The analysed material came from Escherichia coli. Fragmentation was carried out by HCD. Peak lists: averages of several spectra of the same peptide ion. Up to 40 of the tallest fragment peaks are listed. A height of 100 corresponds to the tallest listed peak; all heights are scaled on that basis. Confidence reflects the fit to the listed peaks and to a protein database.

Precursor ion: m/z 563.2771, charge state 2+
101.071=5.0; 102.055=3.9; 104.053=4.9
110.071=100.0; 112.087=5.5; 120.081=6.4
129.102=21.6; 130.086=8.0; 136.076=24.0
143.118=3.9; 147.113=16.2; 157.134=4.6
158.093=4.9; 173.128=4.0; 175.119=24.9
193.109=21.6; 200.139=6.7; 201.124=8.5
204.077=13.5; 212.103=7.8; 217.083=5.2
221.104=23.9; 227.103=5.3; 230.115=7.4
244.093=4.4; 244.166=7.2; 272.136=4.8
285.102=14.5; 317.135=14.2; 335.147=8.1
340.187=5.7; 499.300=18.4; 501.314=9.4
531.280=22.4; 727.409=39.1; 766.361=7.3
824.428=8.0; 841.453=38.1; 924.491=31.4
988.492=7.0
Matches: {"HM[+15.9949]NPELVNR": 0.99}
Chemical formula: C46H76N16O15S | Monoisotopic mass: 1124.5397 Da | Explained intensity: 64% | Cleavages seen: 5 of 8 | From protein: Macrodomain Ter protein (matP, P0A8N0) | Residues: 61-69 | Protein's organism: Escherichia coli | Order not shown by the fragments: P4-E5, L6-N8
Fragment matches: {"y1": 175.119, "y4": 501.314, "y6": 727.409, "y7": 841.453, "y8": 988.492, "b2": 285.102, "y1-NH3": 158.093, "y2-NH3": 272.136, "y7-NH3": 824.428, "y8-CH4SO": 924.491, "b2-CH4SO": 221.104, "b3-CH4SO": 335.147, "prec-CH4SO++": 531.280, "internal NP": 212.103, "internal PE": 227.103, "internal PEL": 340.187, "immonium E": 102.055, "immonium M": 104.053, "immonium H": 110.071, "immonium R-NH3": 112.087}